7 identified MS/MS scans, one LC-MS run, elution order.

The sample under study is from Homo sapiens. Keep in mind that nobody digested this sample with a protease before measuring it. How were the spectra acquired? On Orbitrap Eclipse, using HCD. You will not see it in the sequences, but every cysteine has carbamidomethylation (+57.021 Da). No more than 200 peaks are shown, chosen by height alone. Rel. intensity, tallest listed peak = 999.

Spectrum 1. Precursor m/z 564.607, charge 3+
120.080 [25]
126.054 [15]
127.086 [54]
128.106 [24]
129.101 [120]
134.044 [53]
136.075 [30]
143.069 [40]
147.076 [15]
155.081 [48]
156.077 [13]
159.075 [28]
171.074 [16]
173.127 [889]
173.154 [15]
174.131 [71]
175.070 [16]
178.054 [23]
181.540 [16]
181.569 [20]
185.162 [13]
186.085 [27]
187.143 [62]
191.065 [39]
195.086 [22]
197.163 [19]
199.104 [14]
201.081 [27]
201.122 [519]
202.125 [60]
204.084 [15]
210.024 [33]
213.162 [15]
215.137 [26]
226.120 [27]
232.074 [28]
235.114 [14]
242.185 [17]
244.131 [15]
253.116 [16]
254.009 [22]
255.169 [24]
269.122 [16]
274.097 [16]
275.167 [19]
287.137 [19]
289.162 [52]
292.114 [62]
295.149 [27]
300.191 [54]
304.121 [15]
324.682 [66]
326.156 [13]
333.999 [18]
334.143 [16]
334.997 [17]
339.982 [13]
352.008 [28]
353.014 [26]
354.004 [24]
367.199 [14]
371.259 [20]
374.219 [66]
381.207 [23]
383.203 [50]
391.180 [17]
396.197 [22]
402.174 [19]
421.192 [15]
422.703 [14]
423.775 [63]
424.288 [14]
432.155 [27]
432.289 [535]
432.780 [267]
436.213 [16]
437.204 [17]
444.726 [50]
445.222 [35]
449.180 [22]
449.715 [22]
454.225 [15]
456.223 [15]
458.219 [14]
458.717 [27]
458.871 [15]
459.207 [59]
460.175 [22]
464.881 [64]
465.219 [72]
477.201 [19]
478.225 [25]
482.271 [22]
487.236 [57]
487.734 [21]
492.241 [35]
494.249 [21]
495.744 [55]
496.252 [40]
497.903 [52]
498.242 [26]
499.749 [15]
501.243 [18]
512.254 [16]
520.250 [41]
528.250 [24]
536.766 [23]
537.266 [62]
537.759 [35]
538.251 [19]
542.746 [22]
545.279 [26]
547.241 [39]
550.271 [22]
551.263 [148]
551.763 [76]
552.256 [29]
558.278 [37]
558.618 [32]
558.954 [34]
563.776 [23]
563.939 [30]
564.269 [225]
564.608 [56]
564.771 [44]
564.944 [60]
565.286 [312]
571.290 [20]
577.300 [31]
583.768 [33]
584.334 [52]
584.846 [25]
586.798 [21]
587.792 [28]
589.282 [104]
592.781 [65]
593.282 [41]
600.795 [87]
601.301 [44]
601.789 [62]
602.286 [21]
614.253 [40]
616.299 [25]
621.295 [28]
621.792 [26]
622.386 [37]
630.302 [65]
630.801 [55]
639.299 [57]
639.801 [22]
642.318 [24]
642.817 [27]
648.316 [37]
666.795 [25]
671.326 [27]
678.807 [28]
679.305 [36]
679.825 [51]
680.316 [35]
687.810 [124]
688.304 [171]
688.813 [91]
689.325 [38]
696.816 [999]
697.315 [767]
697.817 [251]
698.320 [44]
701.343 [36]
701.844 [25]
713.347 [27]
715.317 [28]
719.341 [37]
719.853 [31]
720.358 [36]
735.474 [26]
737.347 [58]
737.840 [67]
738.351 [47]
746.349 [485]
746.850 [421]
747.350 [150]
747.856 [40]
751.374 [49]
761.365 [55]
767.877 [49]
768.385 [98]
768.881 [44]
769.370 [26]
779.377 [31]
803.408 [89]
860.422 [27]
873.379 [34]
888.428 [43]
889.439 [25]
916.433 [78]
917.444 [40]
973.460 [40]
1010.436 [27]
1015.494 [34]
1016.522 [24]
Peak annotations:
y1+	134.044
internal GT	159.075
a2+	173.127
a2+ 13C	174.131
y2+	191.065
internal HG	195.086
b2+	201.122
b2+ 13C	202.125
internal GQT-H2O	269.122
internal GQT	287.137
y3+	292.114
b3+	300.191
internal PER	383.203
y5-NH3+	460.175
y13+++	464.881
y13+++ 13C	465.219
y5+	477.201
internal VPER	482.271
y14+++	497.903
parent+++	564.608
parent+++ 13C	564.944
y11++	583.768
y6+	614.253
y13-H2O++	687.810
y13-NH3++	688.304
y13++	696.816
y13++ 13C	697.315
y13++ 13C2	697.817
y13++ 13C3	698.320
y14-H2O++	737.347
y14-NH3++	737.840
y14++	746.349
y14++ 13C	746.850
y14++ 13C2	747.350
y14++ 13C3	747.856
b14++	751.374
y9+	873.379
y10+	1010.436
Possible identities:
* SIVPERHGTTHGQTGD	99%
PTMs: none | Chemical formula: C69H110N24O26 | Matched intensity: 48% | Cleavages seen: 10 of 15 | Protein's organism: Homo sapiens

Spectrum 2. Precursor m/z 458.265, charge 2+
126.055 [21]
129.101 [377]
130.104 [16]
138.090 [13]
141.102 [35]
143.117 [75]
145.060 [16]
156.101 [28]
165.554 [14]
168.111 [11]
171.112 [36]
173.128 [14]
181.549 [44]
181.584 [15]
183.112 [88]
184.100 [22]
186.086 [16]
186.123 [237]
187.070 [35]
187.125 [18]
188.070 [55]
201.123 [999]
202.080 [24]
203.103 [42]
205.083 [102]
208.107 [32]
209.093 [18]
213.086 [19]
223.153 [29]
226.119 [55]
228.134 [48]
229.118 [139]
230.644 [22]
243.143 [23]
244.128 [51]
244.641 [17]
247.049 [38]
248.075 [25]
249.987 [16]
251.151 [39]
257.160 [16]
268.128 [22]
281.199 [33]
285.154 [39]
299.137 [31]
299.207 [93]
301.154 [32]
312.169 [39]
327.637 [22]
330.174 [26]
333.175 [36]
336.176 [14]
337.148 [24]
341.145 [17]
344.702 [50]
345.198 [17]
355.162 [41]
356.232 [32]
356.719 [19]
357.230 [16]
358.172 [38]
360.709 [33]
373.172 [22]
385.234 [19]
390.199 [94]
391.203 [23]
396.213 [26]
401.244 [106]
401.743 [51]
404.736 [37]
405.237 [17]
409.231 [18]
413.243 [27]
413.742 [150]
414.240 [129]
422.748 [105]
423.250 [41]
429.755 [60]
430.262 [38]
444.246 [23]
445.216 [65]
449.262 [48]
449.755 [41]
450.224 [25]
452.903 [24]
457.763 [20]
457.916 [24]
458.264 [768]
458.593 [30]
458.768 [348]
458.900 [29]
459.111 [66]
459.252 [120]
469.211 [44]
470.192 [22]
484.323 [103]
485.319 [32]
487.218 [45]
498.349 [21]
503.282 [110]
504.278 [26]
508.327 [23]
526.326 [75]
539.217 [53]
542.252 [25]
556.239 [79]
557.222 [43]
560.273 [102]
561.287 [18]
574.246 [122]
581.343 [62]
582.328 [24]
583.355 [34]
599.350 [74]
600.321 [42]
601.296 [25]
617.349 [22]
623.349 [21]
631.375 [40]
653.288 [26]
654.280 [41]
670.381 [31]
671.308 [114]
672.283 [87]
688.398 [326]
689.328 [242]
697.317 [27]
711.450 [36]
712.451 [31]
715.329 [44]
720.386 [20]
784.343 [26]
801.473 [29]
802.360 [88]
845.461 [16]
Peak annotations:
y2-H2O+	187.070
y2+	205.083
b3+	228.134
y5-H2O++	243.143
a4+	257.160
b4+	285.154
internal LGK	299.207
y3+	333.175
y7++	344.702
b8++	356.232
y4-NH3+	373.172
y4+	390.199
y4+ 13C	391.203
y8++	401.244
y8++ 13C	401.743
b9-H2O++	404.736
b9-H2O++ 13C	405.237
b5+	413.243
b9++	413.742
b9++ 13C	414.240
y9++	429.755
parent-H2O++	449.262
parent-NH3++	449.755
parent++	458.264
parent++ 13C	458.768
y5+	503.282
b6-H2O+	508.327
b6+	526.326
b7+	583.355
y6+	631.375
y7-H2O+	670.381
y7+	688.398
b8+	711.450
b8+ 13C	712.451
y8+	801.473
Possible identities:
* GGLGKLGKDA	99%
PTMs: none | Chemical formula: C39H70N12O13 | Matched intensity: 36% | Cleavages seen: 9 of 9 | Protein's organism: Homo sapiens

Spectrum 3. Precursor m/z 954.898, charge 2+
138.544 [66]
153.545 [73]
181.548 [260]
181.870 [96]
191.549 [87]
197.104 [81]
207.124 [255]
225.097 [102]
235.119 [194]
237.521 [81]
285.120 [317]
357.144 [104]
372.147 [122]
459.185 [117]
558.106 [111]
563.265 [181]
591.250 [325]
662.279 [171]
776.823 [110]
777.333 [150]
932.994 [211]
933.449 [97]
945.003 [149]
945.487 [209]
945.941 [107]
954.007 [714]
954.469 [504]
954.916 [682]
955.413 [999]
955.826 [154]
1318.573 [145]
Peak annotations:
y2+	285.120
b4+	357.144
y3+	372.147
y4+	459.185
b6+	591.250
b7+	662.279
y16++	776.823
y14+	1318.573
Possible identities:
* (pyro)-QSGTPHAETSSGGQAASSHE	90%
PTMs: cyclisation to pyroglutamate on the N-terminus | Chemical formula: C75H113N25O34 | Matched intensity: 20% | Cleavages seen: 6 of 19 | Protein's organism: Homo sapiens

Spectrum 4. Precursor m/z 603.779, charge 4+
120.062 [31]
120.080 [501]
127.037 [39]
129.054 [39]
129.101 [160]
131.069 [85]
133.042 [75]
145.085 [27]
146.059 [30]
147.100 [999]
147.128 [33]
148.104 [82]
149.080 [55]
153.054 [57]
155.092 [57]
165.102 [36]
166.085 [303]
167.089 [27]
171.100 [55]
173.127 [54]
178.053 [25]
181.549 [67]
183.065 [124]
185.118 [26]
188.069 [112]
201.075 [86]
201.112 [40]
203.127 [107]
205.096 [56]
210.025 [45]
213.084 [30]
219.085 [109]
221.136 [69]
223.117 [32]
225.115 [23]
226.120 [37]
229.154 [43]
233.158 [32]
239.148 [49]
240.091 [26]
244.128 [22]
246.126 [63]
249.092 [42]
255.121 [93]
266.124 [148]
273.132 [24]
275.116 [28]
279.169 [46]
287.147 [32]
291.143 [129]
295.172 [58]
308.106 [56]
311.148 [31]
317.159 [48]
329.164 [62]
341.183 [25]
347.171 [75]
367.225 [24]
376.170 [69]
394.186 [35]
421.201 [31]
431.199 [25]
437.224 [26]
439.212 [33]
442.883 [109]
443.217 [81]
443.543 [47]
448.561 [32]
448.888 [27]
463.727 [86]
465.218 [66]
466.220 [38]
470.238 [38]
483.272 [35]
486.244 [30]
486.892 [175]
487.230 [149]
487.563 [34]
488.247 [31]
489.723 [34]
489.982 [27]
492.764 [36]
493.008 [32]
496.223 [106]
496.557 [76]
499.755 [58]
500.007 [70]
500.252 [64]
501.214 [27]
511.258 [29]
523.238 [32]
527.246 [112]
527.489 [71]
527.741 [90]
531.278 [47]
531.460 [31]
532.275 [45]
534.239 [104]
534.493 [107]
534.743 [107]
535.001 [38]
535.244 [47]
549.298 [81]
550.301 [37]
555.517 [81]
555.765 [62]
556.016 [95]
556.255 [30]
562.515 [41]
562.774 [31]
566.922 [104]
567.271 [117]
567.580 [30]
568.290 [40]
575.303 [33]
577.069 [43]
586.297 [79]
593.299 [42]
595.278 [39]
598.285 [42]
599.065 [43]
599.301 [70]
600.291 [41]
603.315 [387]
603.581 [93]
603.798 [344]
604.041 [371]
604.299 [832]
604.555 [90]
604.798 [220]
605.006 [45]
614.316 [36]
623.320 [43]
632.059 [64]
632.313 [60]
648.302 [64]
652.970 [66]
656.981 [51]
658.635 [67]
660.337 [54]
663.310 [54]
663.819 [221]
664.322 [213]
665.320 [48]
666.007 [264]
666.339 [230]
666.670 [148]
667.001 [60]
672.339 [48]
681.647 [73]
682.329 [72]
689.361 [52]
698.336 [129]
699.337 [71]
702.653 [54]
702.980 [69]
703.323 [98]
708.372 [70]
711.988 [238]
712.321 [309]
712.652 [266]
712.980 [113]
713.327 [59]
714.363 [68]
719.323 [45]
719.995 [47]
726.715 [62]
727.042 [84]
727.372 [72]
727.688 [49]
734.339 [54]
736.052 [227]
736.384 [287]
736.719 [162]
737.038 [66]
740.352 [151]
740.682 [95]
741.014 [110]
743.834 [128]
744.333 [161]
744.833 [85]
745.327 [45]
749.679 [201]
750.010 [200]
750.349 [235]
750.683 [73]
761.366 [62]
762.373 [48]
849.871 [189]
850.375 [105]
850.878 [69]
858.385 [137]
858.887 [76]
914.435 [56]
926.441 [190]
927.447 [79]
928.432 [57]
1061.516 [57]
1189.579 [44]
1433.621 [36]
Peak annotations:
F immonium	120.080
C(cam) immonium	133.042
y1+	166.085
y1+ 13C	167.089
b2+	266.124
y2+	279.169
internal PDK	341.183
b3-H2O+	376.170
b3+	394.186
a4+	437.224
b12+++	442.883
b12+++ 13C	443.217
y7++	463.727
b4+	465.218
b4+ 13C	466.220
internal PDKF	488.247
b13+++	496.223
b13+++ 13C	496.557
internal CPDK	501.214
y8-H2O++	534.743
y8-H2O++ 13C	535.244
b15+++	566.922
b5-H2O+	575.303
b17+++	658.635
b12++	663.819
b12++ 13C	664.322
b18+++	711.988
b18+++ 13C	712.321
b18+++ 13C2	712.652
b18+++ 13C3	712.980
y5+	714.363
b13++	743.834
b13++ 13C	744.333
b13++ 13C2	744.833
b19+++	749.679
b19+++ 13C	750.010
b19+++ 13C2	750.349
b19+++ 13C3	750.683
internal PDKFCL	761.366
internal PDKFCL 13C	762.373
b15++	849.871
b15++ 13C	850.375
b15++ 13C2	850.878
y7+	926.441
y7+ 13C	927.447
Possible identities:
* HQQAKFGRNGSDCPDKFCLF	90%
PTMs: only the fixed ones | Chemical formula: C104H154N32O31S2 | Matched intensity: 30% | Cleavages seen: 9 of 19 | Protein's organism: Homo sapiens

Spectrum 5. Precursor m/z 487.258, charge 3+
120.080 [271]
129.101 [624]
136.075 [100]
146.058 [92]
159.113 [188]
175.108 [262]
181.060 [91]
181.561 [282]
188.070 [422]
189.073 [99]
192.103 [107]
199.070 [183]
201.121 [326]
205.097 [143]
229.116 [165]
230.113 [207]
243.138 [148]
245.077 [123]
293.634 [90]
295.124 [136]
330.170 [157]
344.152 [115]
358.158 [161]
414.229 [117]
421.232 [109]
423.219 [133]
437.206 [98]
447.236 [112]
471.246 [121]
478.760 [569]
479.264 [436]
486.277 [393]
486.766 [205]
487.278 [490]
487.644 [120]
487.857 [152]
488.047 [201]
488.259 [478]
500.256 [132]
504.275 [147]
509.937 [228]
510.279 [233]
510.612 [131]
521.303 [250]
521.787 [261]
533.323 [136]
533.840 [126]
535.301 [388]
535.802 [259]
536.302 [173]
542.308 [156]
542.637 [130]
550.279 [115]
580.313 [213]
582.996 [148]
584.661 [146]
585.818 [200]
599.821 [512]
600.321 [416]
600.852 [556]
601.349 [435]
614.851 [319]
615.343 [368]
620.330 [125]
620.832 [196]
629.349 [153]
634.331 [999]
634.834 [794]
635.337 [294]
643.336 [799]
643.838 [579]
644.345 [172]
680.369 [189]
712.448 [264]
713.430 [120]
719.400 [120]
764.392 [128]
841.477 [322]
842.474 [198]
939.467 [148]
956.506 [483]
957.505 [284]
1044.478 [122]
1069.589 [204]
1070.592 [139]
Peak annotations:
y2+	175.108
b9++	478.760
b9++ 13C	479.264
y5+	504.275
b10++	535.301
b10++ 13C	535.802
b10++ 13C2	536.302
b11++	599.821
b11++ 13C	600.321
b12-H2O++	634.331
b12-H2O++ 13C	634.834
b12-H2O++ 13C2	635.337
b12++	643.336
b12++ 13C	643.838
b12++ 13C2	644.345
b8+	841.477
b8+ 13C	842.474
b9-NH3+	939.467
b9+	956.506
b9+ 13C	957.505
b10+	1069.589
b10+ 13C	1070.592
Possible identities:
* KLGKDAVEDLESVG	90%
PTMs: none | Chemical formula: C62H106N16O24 | Matched intensity: 40% | Cleavages seen: 5 of 13 | Protein's organism: Homo sapiens

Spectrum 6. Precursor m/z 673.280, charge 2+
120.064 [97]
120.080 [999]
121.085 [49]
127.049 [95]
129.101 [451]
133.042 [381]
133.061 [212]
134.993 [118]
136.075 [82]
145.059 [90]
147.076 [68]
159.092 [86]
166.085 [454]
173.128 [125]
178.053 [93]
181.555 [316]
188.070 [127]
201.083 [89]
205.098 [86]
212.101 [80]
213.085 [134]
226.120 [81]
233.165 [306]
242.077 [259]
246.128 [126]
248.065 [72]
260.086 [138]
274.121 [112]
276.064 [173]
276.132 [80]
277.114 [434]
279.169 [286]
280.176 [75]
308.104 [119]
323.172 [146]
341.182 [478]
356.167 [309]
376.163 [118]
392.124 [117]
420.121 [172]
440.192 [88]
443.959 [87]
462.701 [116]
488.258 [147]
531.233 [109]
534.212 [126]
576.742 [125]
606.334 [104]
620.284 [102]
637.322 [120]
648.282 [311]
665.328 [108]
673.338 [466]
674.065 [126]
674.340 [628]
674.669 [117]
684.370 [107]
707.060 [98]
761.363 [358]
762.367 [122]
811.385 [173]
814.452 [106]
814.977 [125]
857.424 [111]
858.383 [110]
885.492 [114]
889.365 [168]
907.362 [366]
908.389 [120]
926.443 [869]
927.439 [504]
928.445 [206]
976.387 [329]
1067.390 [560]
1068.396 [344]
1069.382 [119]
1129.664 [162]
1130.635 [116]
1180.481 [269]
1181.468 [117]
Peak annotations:
F immonium	120.080
F immonium 13C	121.085
b2-H2O+	127.049
C(cam) immonium	133.042
b2+	145.059
y1+	166.085
b3-H2O+	242.077
b3+	260.086
y2+	279.169
internal PDK	341.182
a4+	392.124
b4+	420.121
internal PDKFC	648.282
internal PDKFCL	761.363
internal PDKFCL 13C	762.367
y6-H2O+	811.385
b8-H2O+	889.365
b8+	907.362
y7+	926.443
y7+ 13C	927.439
y7+ 13C2	928.445
b9+	1067.390
b9+ 13C	1068.396
b10+	1180.481
Possible identities:
* GSDCPDKFCLF	95%
PTMs: only the fixed ones | Chemical formula: C58H84N14O19S2 | Matched intensity: 47% | Cleavages seen: 6 of 10 | Protein's organism: Homo sapiens

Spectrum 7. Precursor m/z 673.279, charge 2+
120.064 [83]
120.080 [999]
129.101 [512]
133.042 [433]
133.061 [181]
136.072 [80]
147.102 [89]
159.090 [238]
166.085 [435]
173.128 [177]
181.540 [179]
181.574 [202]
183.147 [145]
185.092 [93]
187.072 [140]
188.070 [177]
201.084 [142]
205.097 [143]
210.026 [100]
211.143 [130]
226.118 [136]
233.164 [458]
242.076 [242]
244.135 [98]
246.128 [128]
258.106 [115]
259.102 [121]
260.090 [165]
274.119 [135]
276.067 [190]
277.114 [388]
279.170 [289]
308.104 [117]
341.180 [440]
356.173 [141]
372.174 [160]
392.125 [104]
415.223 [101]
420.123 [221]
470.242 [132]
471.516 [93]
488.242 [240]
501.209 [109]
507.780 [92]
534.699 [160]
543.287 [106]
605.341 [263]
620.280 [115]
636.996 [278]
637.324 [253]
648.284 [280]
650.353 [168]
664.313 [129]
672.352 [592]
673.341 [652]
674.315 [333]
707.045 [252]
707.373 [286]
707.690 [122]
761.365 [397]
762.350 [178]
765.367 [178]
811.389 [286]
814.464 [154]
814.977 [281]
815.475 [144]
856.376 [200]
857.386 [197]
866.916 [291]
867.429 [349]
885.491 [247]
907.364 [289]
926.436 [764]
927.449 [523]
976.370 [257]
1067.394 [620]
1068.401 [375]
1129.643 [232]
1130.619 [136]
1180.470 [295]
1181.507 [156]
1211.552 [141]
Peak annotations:
F immonium	120.080
C(cam) immonium	133.042
y1+	166.085
b3-H2O+	242.076
b3+	260.090
y2+	279.170
internal PDK	341.180
a4+	392.125
b4+	420.123
internal CPDK	501.209
internal PDKFC	648.284
internal PDKFCL	761.365
y6-H2O+	811.389
b8+	907.364
y7+	926.436
b9+	1067.394
b9+ 13C	1068.401
b10+	1180.470
Possible identities:
* GSDCPDKFCLF	90%
PTMs: only the fixed ones | Chemical formula: C58H84N14O19S2 | Matched intensity: 34% | Cleavages seen: 5 of 10 | Protein's organism: Homo sapiens